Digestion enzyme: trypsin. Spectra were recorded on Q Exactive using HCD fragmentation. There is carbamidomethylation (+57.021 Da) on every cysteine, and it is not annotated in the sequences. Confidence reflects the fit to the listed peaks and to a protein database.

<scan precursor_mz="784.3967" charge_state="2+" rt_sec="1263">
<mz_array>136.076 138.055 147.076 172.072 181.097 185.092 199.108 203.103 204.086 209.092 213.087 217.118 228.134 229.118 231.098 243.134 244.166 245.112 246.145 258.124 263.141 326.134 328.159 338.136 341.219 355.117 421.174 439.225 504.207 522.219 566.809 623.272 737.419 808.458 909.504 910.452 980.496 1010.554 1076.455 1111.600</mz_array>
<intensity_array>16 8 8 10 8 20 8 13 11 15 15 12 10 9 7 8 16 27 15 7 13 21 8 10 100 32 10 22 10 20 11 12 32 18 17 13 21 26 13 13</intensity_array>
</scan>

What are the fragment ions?
199.108 a2+, 209.092 b2-H2O+, 244.166 y2+, 338.136 b3-H2O+, 341.219 y3+, 737.419 y7+, 808.458 y8+, 909.504 y9+, 1010.554 y10+, 1111.600 y11+

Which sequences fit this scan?
#1 EPETTTTAPVAEPPK [0.99]

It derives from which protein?
Plasma membrane-associated cation-binding protein 1 (PCAP1, Q96262, Arabidopsis thaliana), residues 210 to 224.

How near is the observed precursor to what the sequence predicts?
m/z calculated: 784.3961. Resulting error: +0.7 ppm.

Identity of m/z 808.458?
At m/z 808.458: y8+, corresponding to the last 8 residues (APVAEPPK), charge 1+.